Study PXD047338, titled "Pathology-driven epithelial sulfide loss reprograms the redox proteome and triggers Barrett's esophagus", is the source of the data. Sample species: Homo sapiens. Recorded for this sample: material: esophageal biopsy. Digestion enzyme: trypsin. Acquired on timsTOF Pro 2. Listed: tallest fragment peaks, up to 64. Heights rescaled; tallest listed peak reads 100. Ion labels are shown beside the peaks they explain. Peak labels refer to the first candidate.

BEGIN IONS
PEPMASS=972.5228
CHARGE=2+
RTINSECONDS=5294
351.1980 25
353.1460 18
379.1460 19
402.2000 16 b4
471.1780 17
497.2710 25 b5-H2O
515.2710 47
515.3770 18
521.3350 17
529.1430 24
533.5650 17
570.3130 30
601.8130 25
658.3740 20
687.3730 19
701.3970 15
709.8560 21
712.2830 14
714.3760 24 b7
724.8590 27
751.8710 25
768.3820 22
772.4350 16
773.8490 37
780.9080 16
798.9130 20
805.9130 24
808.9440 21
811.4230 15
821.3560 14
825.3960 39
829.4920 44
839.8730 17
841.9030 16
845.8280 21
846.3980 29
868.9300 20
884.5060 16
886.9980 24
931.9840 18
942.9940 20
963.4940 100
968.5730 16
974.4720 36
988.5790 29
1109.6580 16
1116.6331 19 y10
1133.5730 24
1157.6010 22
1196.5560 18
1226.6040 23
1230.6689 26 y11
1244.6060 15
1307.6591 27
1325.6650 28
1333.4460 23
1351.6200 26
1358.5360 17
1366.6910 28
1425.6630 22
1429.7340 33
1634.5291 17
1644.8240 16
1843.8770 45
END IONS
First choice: ATQTLQANESASDILILR
ID confidence: 60%
Precursor neutral mass: 1943.031 Da